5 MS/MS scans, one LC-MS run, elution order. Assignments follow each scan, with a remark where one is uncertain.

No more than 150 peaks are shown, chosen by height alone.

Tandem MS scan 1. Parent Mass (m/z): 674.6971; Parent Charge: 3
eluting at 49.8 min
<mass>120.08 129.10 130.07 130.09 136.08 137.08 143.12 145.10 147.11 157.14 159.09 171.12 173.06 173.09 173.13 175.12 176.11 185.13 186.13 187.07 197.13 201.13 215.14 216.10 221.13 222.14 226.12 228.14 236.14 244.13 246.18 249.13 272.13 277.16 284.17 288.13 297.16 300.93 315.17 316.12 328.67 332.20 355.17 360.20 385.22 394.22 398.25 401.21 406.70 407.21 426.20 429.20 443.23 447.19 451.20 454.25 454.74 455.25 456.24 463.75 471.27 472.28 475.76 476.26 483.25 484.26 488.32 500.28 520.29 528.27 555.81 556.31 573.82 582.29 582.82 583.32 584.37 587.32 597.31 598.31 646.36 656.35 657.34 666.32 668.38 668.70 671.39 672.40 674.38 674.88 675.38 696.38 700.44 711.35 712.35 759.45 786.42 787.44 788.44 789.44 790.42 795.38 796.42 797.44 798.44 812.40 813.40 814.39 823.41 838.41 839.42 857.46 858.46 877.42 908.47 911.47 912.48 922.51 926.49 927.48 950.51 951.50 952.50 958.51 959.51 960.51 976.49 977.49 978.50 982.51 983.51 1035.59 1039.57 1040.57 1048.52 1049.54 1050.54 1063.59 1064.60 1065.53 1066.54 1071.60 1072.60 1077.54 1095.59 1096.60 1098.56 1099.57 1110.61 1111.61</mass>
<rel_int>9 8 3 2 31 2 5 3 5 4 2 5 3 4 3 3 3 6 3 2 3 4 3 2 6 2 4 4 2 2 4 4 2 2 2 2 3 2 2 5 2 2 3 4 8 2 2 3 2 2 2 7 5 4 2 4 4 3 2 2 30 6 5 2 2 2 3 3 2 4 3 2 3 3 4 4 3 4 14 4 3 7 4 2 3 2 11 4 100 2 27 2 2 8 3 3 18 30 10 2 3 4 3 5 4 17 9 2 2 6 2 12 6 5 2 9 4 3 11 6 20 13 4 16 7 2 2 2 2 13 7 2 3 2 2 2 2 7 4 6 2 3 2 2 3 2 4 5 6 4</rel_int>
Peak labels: [(129.10, "y1-H2O"), (130.09, "y1-NH3"), (147.11, "y1"), (159.09, "imm. W"), (226.12, "b2-H2O"), (244.13, "b2"), (297.16, "b3-H2O"), (315.17, "b3"), (385.22, "y3"), (406.70, "y7(2+)"), (407.21, "b7(2+)"), (426.20, "b4-NH3"), (443.23, "b4"), (451.20, "int(PDTH)"), (454.74, "b8-H2O(2+)"), (455.25, "b8-H2O(2+) iso1"), (456.24, "y8(2+)"), (463.75, "b8(2+)"), (484.26, "int(PWSL)"), (520.29, "b9(2+)"), (555.81, "b10(2+)"), (556.31, "b10(2+) iso1"), (597.31, "y5"), (598.31, "y5 iso1"), (668.38, "int(PWSLIA)"), (711.35, "y6"), (712.35, "y6 iso1"), (795.38, "b7-H2O"), (812.40, "y7"), (813.40, "y7 iso1"), (908.47, "b8-H2O"), (911.47, "y8"), (912.48, "y8 iso1"), (926.49, "b8"), (982.51, "y9"), (983.51, "y9 iso1"), (1039.57, "b9"), (1040.57, "b9 iso1"), (1095.59, "y10"), (1096.60, "y10 iso1"), (1110.61, "b10"), (1111.61, "b10 iso1")]
Best candidate: DKAQPWSLIAVTNPDTHK at M+1
Estimated probability: 99%

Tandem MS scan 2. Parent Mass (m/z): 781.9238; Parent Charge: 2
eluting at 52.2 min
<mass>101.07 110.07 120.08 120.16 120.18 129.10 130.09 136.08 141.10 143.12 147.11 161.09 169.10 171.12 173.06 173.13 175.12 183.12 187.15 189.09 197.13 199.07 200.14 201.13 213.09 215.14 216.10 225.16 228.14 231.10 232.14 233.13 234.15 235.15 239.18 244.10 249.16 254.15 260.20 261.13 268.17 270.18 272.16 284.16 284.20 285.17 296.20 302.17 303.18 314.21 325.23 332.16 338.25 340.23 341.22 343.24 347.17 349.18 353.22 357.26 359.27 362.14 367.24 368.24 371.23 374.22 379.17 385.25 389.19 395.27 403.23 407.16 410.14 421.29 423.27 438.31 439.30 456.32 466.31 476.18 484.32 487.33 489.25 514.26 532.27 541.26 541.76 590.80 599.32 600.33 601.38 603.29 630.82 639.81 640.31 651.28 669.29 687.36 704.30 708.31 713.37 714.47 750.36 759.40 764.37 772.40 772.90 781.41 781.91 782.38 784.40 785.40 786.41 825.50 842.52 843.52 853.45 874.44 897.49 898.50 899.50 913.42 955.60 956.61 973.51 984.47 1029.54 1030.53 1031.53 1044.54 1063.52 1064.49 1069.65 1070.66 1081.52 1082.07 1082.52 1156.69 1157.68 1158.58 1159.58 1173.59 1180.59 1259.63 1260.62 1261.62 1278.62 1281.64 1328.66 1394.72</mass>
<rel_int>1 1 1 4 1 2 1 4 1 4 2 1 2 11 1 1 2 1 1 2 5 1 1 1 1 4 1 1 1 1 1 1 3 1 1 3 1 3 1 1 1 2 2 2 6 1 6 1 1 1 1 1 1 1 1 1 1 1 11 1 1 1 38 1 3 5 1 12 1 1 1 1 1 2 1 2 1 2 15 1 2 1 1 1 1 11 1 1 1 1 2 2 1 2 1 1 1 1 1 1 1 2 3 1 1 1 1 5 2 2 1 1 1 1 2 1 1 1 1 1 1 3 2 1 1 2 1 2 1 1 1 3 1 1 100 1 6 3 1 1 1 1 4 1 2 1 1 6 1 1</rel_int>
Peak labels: [(101.07, "imm. Q"), (129.10, "y1-H2O"), (130.09, "y1-NH3"), (136.08, "imm. Y"), (147.11, "y1"), (173.06, "b2"), (216.10, "a3"), (244.10, "b3"), (260.20, "y2"), (359.27, "y3"), (379.17, "a4"), (407.16, "b4"), (476.18, "b5-H2O"), (487.33, "y4"), (601.38, "y5"), (704.30, "b7-NH3"), (825.50, "y7-NH3"), (842.52, "y7"), (843.52, "y7 iso1"), (955.60, "y8"), (956.61, "y8 iso1"), (1069.65, "y9"), (1070.66, "y9 iso1"), (1156.69, "y10"), (1157.68, "y10 iso1")]
Best candidate: N[Deamidated]GAYSNLQLNQVIK
Estimated probability: 90%

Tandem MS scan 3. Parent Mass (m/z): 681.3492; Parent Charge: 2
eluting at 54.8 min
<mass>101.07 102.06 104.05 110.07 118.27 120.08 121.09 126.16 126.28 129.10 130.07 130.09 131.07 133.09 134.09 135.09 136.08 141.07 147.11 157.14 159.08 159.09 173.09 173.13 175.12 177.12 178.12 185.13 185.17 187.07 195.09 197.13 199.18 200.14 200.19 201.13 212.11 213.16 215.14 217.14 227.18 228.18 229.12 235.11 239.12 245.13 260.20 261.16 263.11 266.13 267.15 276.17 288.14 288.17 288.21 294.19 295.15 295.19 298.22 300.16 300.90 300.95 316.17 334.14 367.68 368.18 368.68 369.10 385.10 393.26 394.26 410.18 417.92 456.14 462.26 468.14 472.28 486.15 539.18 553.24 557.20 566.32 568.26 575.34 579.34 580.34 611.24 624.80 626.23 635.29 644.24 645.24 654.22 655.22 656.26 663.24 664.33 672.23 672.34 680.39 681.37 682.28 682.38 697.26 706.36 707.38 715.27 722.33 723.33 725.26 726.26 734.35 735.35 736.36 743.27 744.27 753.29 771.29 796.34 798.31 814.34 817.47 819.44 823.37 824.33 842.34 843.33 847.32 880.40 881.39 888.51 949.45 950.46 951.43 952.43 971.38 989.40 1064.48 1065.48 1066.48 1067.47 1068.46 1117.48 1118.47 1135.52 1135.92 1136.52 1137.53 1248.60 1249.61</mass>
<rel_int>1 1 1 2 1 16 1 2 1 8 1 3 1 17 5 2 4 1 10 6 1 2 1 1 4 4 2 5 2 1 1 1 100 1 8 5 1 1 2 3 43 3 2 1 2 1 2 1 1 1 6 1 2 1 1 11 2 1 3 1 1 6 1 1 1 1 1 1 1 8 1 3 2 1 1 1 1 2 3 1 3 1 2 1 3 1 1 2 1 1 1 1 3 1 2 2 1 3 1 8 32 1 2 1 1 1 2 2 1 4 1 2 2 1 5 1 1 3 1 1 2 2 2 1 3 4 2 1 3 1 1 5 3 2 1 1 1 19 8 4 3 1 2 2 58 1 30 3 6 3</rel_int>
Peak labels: [(120.08, "imm. F"), (121.09, "imm. F iso1"), (129.10, "y1-H2O"), (130.09, "y1-NH3"), (147.11, "y1"), (157.14, "int(LA-CO)"), (159.08, "int(AD-CO)"), (159.09, "imm. W"), (185.13, "int(LA)"), (187.07, "int(AD)"), (199.18, "a2"), (200.19, "a2 iso1"), (227.18, "b2"), (228.18, "b2 iso1"), (276.17, "y2-H2O"), (288.14, "int(TW)"), (294.19, "y2"), (295.19, "y2 iso1"), (298.22, "b3"), (300.16, "int(LAD)"), (385.10, "int(DN[Ammonia-loss]GD)"), (393.26, "y3"), (394.26, "y3 iso1"), (568.26, "y10(2+)"), (579.34, "y4"), (580.34, "y4 iso1"), (624.80, "y11(2+)"), (672.34, "p-H2O(2+)"), (949.45, "y8"), (950.46, "y8 iso1"), (951.43, "b9-H2O"), (952.43, "b9-H2O iso1"), (1064.48, "y9"), (1065.48, "y9 iso1"), (1135.52, "y10"), (1136.52, "y10 iso1"), (1137.53, "y10 iso2"), (1248.60, "y11"), (1249.61, "y11 iso1")]
Best candidate: LLADN[Ammonia-loss]GDTWVFK
Estimated probability: 70%

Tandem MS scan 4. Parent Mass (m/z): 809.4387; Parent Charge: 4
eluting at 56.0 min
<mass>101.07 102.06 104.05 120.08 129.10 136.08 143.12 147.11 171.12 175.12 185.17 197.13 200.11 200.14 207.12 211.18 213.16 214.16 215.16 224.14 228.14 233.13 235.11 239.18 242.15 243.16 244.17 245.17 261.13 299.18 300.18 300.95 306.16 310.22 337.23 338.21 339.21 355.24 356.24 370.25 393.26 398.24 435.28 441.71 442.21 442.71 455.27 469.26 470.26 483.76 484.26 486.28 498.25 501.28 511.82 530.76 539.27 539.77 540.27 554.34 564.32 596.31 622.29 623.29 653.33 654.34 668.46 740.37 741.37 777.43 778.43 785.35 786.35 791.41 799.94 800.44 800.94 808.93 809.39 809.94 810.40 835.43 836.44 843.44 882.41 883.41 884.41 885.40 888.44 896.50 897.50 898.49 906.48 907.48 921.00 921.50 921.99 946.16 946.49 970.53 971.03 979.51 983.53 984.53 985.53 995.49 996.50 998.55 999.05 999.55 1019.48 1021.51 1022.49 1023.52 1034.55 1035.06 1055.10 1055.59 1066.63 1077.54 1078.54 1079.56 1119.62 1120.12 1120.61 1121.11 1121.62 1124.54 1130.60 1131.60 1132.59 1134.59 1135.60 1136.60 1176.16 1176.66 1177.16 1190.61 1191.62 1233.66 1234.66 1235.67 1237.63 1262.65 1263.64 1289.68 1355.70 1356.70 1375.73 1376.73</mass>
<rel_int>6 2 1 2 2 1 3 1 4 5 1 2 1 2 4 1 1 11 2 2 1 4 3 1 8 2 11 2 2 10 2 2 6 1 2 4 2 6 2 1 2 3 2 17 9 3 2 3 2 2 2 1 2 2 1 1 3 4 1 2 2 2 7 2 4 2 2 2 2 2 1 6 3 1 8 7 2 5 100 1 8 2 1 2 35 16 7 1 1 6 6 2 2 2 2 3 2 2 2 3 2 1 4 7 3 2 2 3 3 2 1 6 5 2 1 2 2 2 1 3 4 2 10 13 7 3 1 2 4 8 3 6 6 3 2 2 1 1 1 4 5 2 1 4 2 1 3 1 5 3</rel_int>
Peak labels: [(101.07, "imm. Q"), (102.06, "imm. E"), (104.05, "imm. M"), (136.08, "imm. Y"), (143.12, "a2"), (171.12, "b2"), (175.12, "y1"), (299.18, "b3"), (300.18, "b3 iso1"), (306.16, "y2"), (370.25, "a4"), (398.24, "b4"), (441.71, "y7(2+)"), (442.21, "y7(2+) iso1"), (442.71, "y7(2+) iso2"), (455.27, "b5"), (498.25, "y8(2+)"), (554.34, "b6"), (622.29, "y5"), (623.29, "y5 iso1"), (777.43, "b15(2+)"), (785.35, "y6"), (882.41, "y7"), (883.41, "y7 iso1"), (884.41, "y7 iso2"), (885.40, "y7 iso3"), (995.49, "y8"), (996.50, "y8 iso1"), (998.55, "b19(2+)"), (999.05, "b19(2+) iso1"), (999.55, "b19(2+) iso2"), (1055.10, "b20(2+)"), (1055.59, "b20(2+) iso1"), (1119.62, "b21(2+)"), (1120.12, "b21(2+) iso1"), (1120.61, "b21(2+) iso2"), (1121.11, "b21(2+) iso3"), (1124.54, "y9"), (1176.16, "b22(2+)"), (1176.66, "b22(2+) iso1"), (1177.16, "b22(2+) iso2"), (1237.63, "y10"), (1289.68, "y22(2+)")]
Best candidate: VAQVGVTTTEADKRPDLTIIEIPYGQMMR at M+2
Estimated probability: 99%

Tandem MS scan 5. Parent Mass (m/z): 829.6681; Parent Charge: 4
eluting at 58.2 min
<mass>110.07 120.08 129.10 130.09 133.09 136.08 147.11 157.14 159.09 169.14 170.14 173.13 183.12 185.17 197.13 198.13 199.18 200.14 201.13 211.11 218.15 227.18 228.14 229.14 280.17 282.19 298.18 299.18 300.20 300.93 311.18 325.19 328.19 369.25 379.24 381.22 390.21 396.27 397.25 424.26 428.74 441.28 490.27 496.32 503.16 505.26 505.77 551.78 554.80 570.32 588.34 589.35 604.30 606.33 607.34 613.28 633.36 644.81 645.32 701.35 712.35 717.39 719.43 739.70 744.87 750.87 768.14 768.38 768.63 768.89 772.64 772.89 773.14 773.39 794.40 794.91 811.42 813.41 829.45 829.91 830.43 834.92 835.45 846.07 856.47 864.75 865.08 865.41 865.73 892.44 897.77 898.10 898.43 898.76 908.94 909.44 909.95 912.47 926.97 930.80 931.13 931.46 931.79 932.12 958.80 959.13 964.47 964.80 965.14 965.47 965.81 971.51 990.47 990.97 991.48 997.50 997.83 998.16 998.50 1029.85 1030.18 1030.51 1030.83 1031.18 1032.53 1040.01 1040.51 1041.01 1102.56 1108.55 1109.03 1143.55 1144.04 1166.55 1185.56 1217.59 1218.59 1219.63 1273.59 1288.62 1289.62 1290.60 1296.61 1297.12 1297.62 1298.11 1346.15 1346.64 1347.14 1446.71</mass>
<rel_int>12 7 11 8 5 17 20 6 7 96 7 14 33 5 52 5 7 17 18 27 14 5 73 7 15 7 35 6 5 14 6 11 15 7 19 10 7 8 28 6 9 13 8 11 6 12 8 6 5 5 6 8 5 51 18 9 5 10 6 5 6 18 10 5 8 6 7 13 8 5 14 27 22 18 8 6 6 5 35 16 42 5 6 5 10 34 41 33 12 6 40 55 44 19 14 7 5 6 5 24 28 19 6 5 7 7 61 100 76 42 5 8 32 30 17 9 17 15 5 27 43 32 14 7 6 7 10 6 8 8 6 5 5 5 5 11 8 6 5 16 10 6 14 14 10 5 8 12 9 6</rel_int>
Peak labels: [(110.07, "imm. H"), (120.08, "imm. F"), (129.10, "y1-H2O"), (130.09, "y1-NH3"), (136.08, "imm. Y"), (147.11, "y1"), (169.14, "int(PV-CO)"), (170.14, "int(PV-CO) iso1"), (197.13, "int(PV)"), (198.13, "int(PV) iso1"), (200.14, "a2"), (201.13, "y2-NH3"), (211.11, "b2-NH3"), (218.15, "y2"), (228.14, "b2"), (229.14, "b2 iso1"), (280.17, "int(PVT-H2O)"), (282.19, "int(VTV-H2O)"), (298.18, "int(PVT)"), (299.18, "int(PVT) iso1"), (300.20, "int(VTV)"), (311.18, "int(NPV)"), (325.19, "b3"), (381.22, "y3"), (396.27, "a4"), (397.25, "int(PVTV)"), (424.26, "b4"), (428.74, "y7(2+)"), (551.78, "y9(2+)"), (606.33, "y5"), (607.34, "y5 iso1"), (644.81, "y11(2+)"), (645.32, "y11(2+) iso1"), (701.35, "y12(2+)"), (744.87, "y13(2+)"), (772.64, "y29(4+)"), (772.89, "y29(4+) iso1"), (773.14, "y29(4+) iso2"), (773.39, "y29(4+) iso3"), (794.40, "y14(2+)"), (794.91, "y14(2+) iso1"), (856.47, "y7"), (864.75, "y24(3+)"), (865.08, "y24(3+) iso1"), (865.41, "y24(3+) iso2"), (897.77, "y25(3+)"), (898.10, "y25(3+) iso1"), (898.43, "y25(3+) iso2"), (908.94, "y17(2+)"), (909.44, "y17(2+) iso1"), (930.80, "y26(3+)"), (931.13, "y26(3+) iso1"), (931.46, "y26(3+) iso2"), (931.79, "y26(3+) iso3"), (964.47, "y27(3+)"), (964.80, "y27(3+) iso1"), (965.14, "y27(3+) iso2"), (965.47, "y27(3+) iso3"), (971.51, "y8"), (990.47, "y18(2+)"), (990.97, "y18(2+) iso1"), (991.48, "y18(2+) iso2"), (997.50, "y28(3+)"), (997.83, "y28(3+) iso1"), (998.16, "y28(3+) iso2"), (998.50, "y28(3+) iso3"), (1029.85, "y29(3+)"), (1030.18, "y29(3+) iso1"), (1030.51, "y29(3+) iso2"), (1040.01, "y19(2+)"), (1040.51, "y19(2+) iso1"), (1041.01, "y19(2+) iso2"), (1102.56, "y9"), (1108.55, "y20(2+)"), (1217.59, "y10"), (1218.59, "y10 iso1"), (1219.63, "b12-NH3"), (1288.62, "y11"), (1289.62, "y11 iso1"), (1296.61, "y24(2+)"), (1297.12, "y24(2+) iso1"), (1297.62, "y24(2+) iso2"), (1346.15, "y25(2+)"), (1346.64, "y25(2+) iso1"), (1347.14, "y25(2+) iso2")]
Best candidate: LNPVTVVGGFDHVYGGDVSIADMDHLPQYAK at M+1
Estimated probability: 99%

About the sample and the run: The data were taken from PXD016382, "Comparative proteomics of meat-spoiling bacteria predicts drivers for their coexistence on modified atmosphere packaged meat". Sample conditions: material: bacterial cells; medium: meat simulation medium; time: exponential growth phase. The enzyme used for digestion was trypsin. Fragmentation was carried out by HCD, with Q Exactive HF-X as the instrument.